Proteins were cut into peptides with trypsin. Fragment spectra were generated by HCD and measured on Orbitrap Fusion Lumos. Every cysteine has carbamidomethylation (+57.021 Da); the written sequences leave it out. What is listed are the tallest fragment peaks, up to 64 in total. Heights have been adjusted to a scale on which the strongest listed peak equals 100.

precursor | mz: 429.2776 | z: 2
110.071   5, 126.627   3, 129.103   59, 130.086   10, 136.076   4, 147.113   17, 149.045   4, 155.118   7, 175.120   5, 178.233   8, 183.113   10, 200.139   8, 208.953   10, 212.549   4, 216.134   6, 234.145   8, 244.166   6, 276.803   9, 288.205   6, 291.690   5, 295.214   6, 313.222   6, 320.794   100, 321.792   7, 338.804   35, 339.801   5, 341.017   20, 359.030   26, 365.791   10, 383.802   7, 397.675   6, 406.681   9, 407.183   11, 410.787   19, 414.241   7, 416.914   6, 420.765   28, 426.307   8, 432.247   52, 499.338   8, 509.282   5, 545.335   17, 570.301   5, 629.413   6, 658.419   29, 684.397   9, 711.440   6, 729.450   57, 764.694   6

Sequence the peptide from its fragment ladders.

Precursor m/z = 429.2776, charge = 2+, neutral mass = 856.541 Da.

y series | from C-terminus | start H2O + H+ (19.018):
y1 147.113: +128.095 = K
y2 234.145: +87.032 = S
y4 432.247: +198.102 = a gap (could be P + T, in either order)
y5 545.335: +113.088 = L/I
y6 658.419: +113.084 = L/I
y7 729.450: +71.031 = A
Gap between the last y ion and the whole peptide (MH+): 128.10 = K

b ions in order from the N-terminus, measured from a proton (1.007):
b2 200.139: +199.132 = a gap (could be A + K, in either order)
b3 313.222: +113.083 = L/I
b4 426.307: +113.085 = L/I
b? 711.440: +285.133 = a gap (could be E + R, or V + W, in either order)
How far from the last b ion to MH+ minus water? 128.10 = K

What the steps support is KALL<gap 198.102>SK; they leave the rest open. L is written for L/I.

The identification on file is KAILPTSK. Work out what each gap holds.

The gap of 198.102 is PT, calculated 198.100.
Calculated mass 856.538 Da; observed 856.541 Da.

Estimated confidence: high
Explained peaks:
y1	147.113
y2	234.145
y4	432.247
y5	545.335
y6	658.419
y7	729.450
b2	200.139
b3	313.222
b4	426.307
b7	711.440
y1-H2O	129.103
y1-NH3	130.086
y2-H2O	216.134
b2-NH3	183.113
b3-H2O	295.214
precursor-NH3²⁺	420.765